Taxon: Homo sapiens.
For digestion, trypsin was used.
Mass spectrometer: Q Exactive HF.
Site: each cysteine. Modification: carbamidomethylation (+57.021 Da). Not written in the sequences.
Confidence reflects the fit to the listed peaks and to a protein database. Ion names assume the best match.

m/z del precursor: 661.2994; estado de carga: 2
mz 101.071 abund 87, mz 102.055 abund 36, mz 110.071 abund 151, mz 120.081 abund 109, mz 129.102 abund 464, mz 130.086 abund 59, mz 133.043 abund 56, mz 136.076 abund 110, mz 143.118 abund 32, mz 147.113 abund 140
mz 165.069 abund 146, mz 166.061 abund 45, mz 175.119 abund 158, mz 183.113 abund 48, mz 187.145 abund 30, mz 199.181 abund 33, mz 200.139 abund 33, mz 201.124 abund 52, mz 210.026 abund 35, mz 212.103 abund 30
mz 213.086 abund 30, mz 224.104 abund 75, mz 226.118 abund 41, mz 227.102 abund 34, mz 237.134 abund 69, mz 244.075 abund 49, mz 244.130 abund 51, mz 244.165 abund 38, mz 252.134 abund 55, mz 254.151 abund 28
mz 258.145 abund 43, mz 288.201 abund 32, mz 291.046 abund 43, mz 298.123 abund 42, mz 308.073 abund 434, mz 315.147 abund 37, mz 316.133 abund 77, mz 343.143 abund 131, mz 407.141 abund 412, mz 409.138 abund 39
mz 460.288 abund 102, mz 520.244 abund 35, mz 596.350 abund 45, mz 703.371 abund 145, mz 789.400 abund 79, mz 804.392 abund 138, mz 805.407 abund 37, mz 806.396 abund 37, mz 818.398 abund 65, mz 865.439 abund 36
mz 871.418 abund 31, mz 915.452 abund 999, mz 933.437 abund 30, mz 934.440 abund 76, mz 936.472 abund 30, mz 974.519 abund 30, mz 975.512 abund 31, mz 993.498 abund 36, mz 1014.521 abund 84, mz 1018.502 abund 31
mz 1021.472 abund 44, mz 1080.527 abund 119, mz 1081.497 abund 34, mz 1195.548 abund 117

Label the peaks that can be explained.
175.119: y1
288.201: y2
460.288: y4
703.371: y6
818.398: y7
915.452: y8
1014.521: y9
308.073: b2
407.141: b3
244.075: b2-CH4SO
343.143: b3-CH4SO
213.086: PD internal
101.071: imm Q
133.043: imm C(cam)

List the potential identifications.
M[Oxidation]CVPDQDTAIR - very strong, 99%

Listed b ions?
b2 and b3.

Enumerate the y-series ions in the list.
y1, y2, y4, y6, y7, y8 and y9.

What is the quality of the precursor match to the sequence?
The computed m/z is 661.2974; the error is therefore +3.0 ppm.

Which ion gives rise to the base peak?
The identity of the m/z 915.452 peak is y8: the last 8 residues (PDQDTAIR), charge 1+.